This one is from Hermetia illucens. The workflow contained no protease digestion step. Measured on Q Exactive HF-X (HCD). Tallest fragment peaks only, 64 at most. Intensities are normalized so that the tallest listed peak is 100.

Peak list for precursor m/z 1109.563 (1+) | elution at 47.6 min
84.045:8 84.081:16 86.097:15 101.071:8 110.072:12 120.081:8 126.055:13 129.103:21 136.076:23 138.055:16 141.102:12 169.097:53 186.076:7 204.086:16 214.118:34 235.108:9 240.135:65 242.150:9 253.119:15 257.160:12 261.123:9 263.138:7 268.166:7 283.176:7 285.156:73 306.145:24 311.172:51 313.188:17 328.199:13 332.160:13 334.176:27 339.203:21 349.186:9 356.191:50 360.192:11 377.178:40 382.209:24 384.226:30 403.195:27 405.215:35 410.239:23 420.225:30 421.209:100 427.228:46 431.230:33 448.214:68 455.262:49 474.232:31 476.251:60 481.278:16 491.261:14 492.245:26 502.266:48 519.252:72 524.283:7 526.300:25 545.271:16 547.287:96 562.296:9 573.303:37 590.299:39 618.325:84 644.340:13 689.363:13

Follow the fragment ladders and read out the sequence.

The neutral mass calculated from the precursor m/z 1109.563 and charge 1+ is 1108.556 Da.

y-ion ladder, read starting at the C-terminus, from H2O plus a proton (19.018):
y2 253.119: +234.101 = tentatively A + Y, or F + S, or H + P, order unknown
y4 421.209: +168.090 = tentatively A + P, order unknown
y5 492.245: +71.036 = A
From the final y ion to the full peptide (MH+): 617.32 = a gap (residues unknown)

b series | from N-terminus | start H+ (1.007):
b 214.118: +213.111 = tentatively G + R, or N + V, order unknown
b 285.156: +71.038 = A
b 448.214: +163.058 = Y
b 547.287: +99.073 = V
b 618.325: +71.038 = A
b 689.363: +71.038 = A

These steps get as far as [213.111]AYVAA[168.090][234.101], leaving the gaps open.

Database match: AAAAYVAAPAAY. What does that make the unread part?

The gap of 213.111 is AAA, calculated 213.111.
The gap of 168.090 is PA, calculated 168.090.
The gap of 234.101 is AY, calculated 234.100.
Its calculated mass is 1108.555 Da, and the precursor gives 1108.556.

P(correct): 99%
Annotated peaks: y2 = 253.119; y4 = 421.209; y5 = 492.245; b3 = 214.118; b4 = 285.156; b5 = 448.214; b6 = 547.287; b7 = 618.325; b8 = 689.363; y2-H2O = 235.108; y3-H2O = 306.145; y4-H2O = 403.195; a4 = 257.160; a5 = 420.225; internal AAP = 240.135; internal VAA = 242.150; internal AAPA = 311.172; internal AYV = 334.176; internal VAAP = 339.203; internal AAYV = 405.215; Y immonium = 136.076